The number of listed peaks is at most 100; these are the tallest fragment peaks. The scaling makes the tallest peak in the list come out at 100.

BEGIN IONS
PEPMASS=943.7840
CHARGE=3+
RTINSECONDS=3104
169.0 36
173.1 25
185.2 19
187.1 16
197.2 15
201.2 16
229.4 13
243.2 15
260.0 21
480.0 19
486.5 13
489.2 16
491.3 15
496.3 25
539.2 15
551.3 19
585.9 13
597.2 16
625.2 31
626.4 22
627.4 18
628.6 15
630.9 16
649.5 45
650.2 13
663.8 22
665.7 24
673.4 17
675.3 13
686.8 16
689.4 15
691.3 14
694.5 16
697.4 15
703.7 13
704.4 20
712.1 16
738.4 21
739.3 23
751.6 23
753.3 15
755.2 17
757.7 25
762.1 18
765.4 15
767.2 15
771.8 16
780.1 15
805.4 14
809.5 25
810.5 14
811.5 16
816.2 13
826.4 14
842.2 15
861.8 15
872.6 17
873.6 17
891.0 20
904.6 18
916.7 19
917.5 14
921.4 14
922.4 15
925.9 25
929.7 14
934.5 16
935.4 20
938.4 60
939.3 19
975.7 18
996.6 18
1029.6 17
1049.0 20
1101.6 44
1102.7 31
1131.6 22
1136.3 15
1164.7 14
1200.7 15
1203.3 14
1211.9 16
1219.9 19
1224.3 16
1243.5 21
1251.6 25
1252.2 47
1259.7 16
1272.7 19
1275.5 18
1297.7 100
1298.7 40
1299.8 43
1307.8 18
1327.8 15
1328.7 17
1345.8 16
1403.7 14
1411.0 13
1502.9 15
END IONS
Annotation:
- y4, 496.3
- y5, 625.2
- y6, 738.4
- y7, 809.5
- y8, 938.4
- y9, 1101.6
- y10, 1200.7
- y11, 1297.7
- y11++, 649.5
- b2, 185.2
- b7, 694.5
- b8, 751.6
- b14++, 767.2
- y7 iso1, 810.5
- y8 iso1, 939.3
- y9 iso1, 1102.7
- y11 iso1, 1298.7
Best candidate: AISATHIGPYETM(+31.99)QPVYEAIESYAR, probability 0.80

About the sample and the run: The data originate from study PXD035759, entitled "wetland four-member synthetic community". Recorded for this sample: organism: Ruminiclostridium cellulolyticum + Desulfovibrio vulgaris + Methanospirillum hungatei + Methanosaeta concilii; strain: H10 + Hildenborough + JF-1 + GP6; material: cells (quad-culture cell pellet); medium: modified VM medium with 10 g/L cellulose. Protease: trypsin. Data were collected with HCD fragmentation on LTQ Orbitrap Elite. The fragment scans are low resolution (about ±0.5 m/z).